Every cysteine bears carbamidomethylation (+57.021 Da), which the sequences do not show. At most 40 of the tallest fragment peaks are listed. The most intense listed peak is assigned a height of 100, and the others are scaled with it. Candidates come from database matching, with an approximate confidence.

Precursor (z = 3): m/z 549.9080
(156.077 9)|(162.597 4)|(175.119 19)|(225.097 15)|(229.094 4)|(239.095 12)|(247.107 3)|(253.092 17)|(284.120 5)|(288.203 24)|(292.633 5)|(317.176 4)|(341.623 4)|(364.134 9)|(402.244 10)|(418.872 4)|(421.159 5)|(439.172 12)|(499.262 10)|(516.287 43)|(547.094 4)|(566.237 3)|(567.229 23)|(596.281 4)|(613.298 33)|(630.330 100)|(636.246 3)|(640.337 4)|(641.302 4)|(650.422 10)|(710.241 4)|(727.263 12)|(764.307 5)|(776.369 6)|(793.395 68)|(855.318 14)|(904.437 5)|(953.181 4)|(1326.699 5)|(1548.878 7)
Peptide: N[+0.9840]HWQCQYNNNIR (confident, 98%)
Modified residues: deamidation on N1; Monoisotopic mass: 1646.7008 Da; Mass error: +0.8 ppm; Explained intensity: 80%; Backbone bonds with an ion: 10 of 11; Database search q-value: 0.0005
Fragment annotation: y1 at 175.119 | a2 at 225.097 | internal NN at 229.094 | b2 at 253.092 | b4^2+ at 284.120 | y2 at 288.203 | b5^2+ at 364.134 | y3 at 402.244 | b3-H2O at 421.159 | b3 at 439.172 | y4-NH3 at 499.262 | y4 at 516.287 | b4 at 567.229 | y5-NH3 at 613.298 | y5 at 630.330 | b5 at 727.263 | y6-NH3 at 776.369 | y6 at 793.395 | b6 at 855.318

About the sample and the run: The sample originates from Carassius carassius. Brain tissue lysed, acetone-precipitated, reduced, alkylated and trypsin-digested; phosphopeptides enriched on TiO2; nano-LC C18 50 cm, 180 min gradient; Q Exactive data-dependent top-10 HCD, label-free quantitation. Sample details: material: brain; extract: phosphopeptides (TiO2 enrichment). The digest was prepared with trypsin. Instrument: Q Exactive.